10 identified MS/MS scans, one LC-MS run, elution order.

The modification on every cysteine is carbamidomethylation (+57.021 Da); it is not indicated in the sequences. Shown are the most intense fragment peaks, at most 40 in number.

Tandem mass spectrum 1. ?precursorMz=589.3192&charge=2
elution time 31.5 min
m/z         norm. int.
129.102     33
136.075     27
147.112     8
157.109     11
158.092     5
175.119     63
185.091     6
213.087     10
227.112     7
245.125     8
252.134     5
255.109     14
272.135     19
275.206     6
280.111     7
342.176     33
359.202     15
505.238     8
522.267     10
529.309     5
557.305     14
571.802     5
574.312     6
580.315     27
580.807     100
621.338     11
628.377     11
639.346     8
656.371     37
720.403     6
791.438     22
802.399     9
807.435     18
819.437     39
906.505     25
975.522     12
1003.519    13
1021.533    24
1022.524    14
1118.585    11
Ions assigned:
- 175.119: y1 +R
- 359.202: y3 +PS
- 522.267: y4 +Y
- 621.338: y5 +V
- 720.403: y6 +V
- 807.435: y7 +S
- 906.505: y8 +V
- 1021.533: y9 +D
- 272.135: b2 +RD
- 557.305: b5 +VSV
- 656.371: b6 +V
- 819.437: b7 +Y
- 1003.519: b9 +PS
- 157.109: y1-H2O
- 158.092: y1-NH3
- 245.125: y2-NH3
- 342.176: y3-NH3
- 505.238: y4-NH3
- 255.109: b2-NH3
- 639.346: b6-NH3
- 529.309: a5
- 628.377: a6
- 791.438: a7
- 975.522: a9
- 580.315: prec-H2O++
- 580.807: prec-NH3++
- 185.091: internal-PS
- 136.075: Imm-Y
Shortlist:
* RDVSVVYPSR (0.99)

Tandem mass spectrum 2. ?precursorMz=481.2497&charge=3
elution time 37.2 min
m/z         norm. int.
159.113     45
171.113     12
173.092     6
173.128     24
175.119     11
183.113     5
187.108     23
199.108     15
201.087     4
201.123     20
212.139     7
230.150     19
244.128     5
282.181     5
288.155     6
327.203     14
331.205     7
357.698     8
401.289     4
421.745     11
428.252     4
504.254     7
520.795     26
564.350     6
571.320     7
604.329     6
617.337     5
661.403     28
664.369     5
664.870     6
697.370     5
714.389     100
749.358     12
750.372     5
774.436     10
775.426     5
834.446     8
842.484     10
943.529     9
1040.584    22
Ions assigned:
- 175.119: y1 +R
- 401.289: y3 +LI
- 564.350: y4 +Y
- 661.403: y5 +P
- 331.205: y5++
Shortlist:
* M[Oxidation]SETSTKPYLIR (0.90)
Looks chimeric with: ISVTPTKPLSNQR, charge 3, m/z 480.94; its peaks: b2 201.123, y4 504.254, y5 617.337, y6 714.389, y7 842.484, y8 943.529, y9 1040.584

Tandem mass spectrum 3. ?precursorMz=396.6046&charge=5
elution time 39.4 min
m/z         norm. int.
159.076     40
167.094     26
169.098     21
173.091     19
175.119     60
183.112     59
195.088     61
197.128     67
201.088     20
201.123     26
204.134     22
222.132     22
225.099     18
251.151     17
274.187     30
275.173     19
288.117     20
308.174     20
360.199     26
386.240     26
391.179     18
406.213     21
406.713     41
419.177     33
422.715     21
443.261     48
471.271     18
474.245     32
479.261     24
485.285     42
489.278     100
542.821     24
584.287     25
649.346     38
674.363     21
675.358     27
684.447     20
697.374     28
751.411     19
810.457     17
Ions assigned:
- 175.119: y1 +R
- 360.199: y3 +NA
- 584.287: y5 +SH
- 697.374: y6 +I
- 810.457: y7 +L
- 225.099: b2 +SH
- 419.177: b4 +GH
- 201.088: b4-H2O++
Shortlist:
* SHGHILDSANHLISHNAR (0.90)

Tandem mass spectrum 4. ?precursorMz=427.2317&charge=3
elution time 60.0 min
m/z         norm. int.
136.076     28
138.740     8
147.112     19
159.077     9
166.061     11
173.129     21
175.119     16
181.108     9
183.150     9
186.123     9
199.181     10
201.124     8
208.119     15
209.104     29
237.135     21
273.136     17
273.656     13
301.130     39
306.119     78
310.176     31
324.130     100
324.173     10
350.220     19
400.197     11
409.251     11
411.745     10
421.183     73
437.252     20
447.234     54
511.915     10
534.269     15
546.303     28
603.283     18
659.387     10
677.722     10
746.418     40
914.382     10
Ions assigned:
- 147.112: y1 +K
- 310.176: y2 +Y
- 447.234: y3 +H
- 546.303: y4 +V
- 273.656: y4++
- 659.387: y5 +L
- 746.418: y6 +S
- 209.104: b2 +HA
- 324.130: b3 +D
- 421.183: b4 +P
- 534.269: b5 +L
- 306.119: b3-H2O
- 603.283: b6-H2O
- 181.108: a2
- 173.129: internal-LS-CO
- 201.124: internal-LS
- 237.135: internal-VH
- 273.136: internal-HY-CO
- 301.130: internal-HY
- 350.220: internal-LVH
- 400.197: internal-VHY
- 437.252: internal-SLVH
- 136.076: Imm-Y
Shortlist:
* HADPLSLVHYK (0.99)

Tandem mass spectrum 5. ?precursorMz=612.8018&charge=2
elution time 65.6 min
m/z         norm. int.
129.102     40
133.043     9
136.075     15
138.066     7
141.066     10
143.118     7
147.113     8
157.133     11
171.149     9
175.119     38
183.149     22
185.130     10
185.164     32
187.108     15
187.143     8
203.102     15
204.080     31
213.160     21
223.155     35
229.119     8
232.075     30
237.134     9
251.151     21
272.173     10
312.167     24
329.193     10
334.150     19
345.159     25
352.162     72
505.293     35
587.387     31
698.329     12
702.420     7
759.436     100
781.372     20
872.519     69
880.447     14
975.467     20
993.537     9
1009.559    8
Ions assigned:
- 147.113: y1 +K
- 781.372: y7
- 880.447: y8 +V
- 993.537: y9 +L
- 232.075: b2 +CA
- 345.159: b3 +L
- 129.102: y1-H2O
- 133.043: a1
- 204.080: a2
Shortlist:
* CALVSMDSTLK (0.90)

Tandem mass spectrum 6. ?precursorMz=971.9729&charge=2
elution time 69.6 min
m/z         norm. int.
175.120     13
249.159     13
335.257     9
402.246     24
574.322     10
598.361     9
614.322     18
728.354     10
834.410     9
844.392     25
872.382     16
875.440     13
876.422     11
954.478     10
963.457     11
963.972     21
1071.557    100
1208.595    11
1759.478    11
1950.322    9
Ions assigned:
- 175.120: y1 +R
- 402.246: y4 +AVG
- 614.322: y6 +PD
- 875.440: y8 +FN
- 1071.557: y10 +PV
- 1208.595: y11 +H
- 872.382: b8
- 249.159: a2
- 844.392: a8
- 963.457: prec-NH3++
Shortlist:
* YLTGDANHPVFNPDAVGR (0.90)

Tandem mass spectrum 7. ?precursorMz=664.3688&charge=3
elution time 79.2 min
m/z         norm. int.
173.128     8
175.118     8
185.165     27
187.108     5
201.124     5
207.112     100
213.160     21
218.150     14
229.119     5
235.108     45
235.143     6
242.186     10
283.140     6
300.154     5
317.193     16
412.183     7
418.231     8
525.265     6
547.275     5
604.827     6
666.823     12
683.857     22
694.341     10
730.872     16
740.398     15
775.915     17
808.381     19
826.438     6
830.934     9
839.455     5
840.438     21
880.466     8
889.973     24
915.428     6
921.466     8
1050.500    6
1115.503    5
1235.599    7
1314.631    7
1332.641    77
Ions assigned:
- 175.118: y1 +R
- 317.193: y3 +AA
- 826.438: y8
- 604.827: y11++ +PER
- 683.857: y13++ +GT
- 740.398: y14++ +L
- 775.915: y15++ +A
- 840.438: y16++ +E
- 889.973: y17++ +V
- 213.160: b2 +VL
- 185.165: a2
- 300.154: internal-VEA
Shortlist:
* VLVEALGTPERPLSPDAAR (0.99)

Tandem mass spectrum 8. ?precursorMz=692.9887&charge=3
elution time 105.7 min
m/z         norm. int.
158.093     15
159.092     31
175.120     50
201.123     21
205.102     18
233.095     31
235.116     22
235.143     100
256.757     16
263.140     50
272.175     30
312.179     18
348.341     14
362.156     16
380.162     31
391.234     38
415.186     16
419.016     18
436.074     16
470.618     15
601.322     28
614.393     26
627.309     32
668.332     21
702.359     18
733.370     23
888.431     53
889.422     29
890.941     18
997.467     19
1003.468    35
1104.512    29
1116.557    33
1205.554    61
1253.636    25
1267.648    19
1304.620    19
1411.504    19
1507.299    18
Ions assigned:
- 175.120: y1 +R
- 312.179: y2 +H
- 888.431: y8
- 1003.468: y9 +D
- 1104.512: y10 +T
- 1205.554: y11 +T
- 1304.620: y12 +V
- 263.140: b2 +YV
- 158.093: y1-NH3
- 235.143: a2
Shortlist:
* YVFMTMVTTDGYGGLEHR (0.90)

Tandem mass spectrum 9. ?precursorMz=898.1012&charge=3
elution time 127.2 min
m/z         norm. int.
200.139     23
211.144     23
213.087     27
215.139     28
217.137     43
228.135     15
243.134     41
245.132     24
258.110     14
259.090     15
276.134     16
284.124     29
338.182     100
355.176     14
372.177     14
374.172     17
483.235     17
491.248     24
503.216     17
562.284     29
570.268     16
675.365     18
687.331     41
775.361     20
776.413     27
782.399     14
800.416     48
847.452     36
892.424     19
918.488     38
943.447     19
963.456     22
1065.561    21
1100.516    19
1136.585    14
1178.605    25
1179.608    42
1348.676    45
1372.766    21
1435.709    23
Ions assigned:
- 491.248: y4
- 562.284: y5 +A
- 675.365: y6 +I
- 338.182: y6++
- 776.413: y7 +T
- 847.452: y8 +A
- 918.488: y9 +A
- 1065.561: y10 +F
- 1136.585: y11 +A
- 1348.676: y13 +PD
- 1435.709: y14 +S
- 782.399: y15++ +Q
- 243.134: b2 +LE
- 775.361: b7
- 943.447: b9 +PA
- 215.139: a2
- 892.424: prec-NH3+++
- 213.087: internal-PD
- 258.110: internal-EQ
- 276.134: internal-FQ
- 284.124: internal-PDA
- 355.176: internal-PAW
- 483.235: internal-PAWQ
- 570.268: internal-PAWQS
Shortlist:
* LEFQGAEPAWQSPDAFAATIASEQK (0.99)

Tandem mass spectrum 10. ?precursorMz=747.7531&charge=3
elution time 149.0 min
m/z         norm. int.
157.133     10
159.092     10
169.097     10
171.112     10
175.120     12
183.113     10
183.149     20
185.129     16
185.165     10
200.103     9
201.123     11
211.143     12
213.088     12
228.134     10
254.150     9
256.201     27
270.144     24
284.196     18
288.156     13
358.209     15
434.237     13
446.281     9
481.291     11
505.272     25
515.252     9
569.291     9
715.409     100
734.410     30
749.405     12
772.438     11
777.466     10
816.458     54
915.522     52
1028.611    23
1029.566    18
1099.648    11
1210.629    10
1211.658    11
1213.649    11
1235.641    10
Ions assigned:
- 175.120: y1 +R
- 434.237: y4 +GTT
- 505.272: y5 +A
- 715.409: y7 +PI
- 358.209: y7++
- 816.458: y8 +T
- 915.522: y9 +V
- 1028.611: y10 +I
- 1099.648: y11 +A
- 288.156: b3 +SSL
- 1213.649: b13
- 270.144: b3-H2O
- 569.291: b6-NH3
- 157.133: internal-AL-CO
- 183.113: internal-SL-H2O
- 183.149: internal-PI-CO
- 185.129: internal-AL
- 201.123: internal-SL
- 211.143: internal-PI
- 228.134: internal-LN
- 284.196: internal-AIV
Shortlist:
* SSLLNALAGSDLAIVTPIAGTTR (0.90)

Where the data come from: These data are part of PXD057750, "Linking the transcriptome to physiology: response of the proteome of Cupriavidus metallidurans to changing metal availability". Sample: Cupriavidus metallidurans CH34. Conditions of this sample: medium: Tris-buffered mineral salt medium with sodium gluconate. Protease: trypsin. Instrument and fragmentation method: Orbitrap Exploris 480, HCD.